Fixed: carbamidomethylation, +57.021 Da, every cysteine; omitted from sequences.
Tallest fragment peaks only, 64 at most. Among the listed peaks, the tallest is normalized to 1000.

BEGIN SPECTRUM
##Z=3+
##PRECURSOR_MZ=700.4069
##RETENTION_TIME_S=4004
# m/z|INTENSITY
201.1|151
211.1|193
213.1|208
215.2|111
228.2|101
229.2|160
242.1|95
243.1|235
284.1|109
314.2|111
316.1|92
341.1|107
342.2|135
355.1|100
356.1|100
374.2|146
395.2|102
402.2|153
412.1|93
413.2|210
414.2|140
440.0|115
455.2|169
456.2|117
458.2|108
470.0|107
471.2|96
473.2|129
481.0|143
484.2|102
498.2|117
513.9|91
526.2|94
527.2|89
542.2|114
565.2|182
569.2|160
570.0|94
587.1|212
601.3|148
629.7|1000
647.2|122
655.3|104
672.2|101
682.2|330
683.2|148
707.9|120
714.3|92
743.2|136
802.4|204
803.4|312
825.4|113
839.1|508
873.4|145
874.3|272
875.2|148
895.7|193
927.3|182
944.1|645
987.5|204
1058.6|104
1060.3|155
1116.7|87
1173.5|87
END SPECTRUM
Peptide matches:
* LVPLYVQLLKELEEEGVK: 90%
PTMs: none; Chemical formula: C98H163N21O29; Calculated monoisotopic mass: 2098.1926 Da; Intensity explained: 34%; Backbone bonds with an ion: 8 of 17; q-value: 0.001; From protein: 5-methyltetrahydropteroyltriglutamate--homocysteine methyltransferase (metE, P80877); Protein's organism: Bacillus subtilis
Annotation: 803.4: y7, 402.2: y7 2+, 1060.3: y9, 1173.5: y10, 707.9: y12 2+, 839.1: y14 2+, 895.7: y15 2+, 944.1: y16 2+, 629.7: y16 3+, 213.1: b2, 927.3: b16 2+, 228.2: y2-H2O

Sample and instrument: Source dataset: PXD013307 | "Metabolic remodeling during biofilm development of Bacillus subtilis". organism=Bacillus subtilis subsp. subtilis NCIB 3610 = ATCC 6051 = DSM 10. Sample conditions: strain: NCIB 3610; material: pellicle biofilm cells; time: 28 h. Protease used: trypsin. Peptide fragmentation: HCD. Fragments were measured at unit resolution, so match them within 0.5 m/z.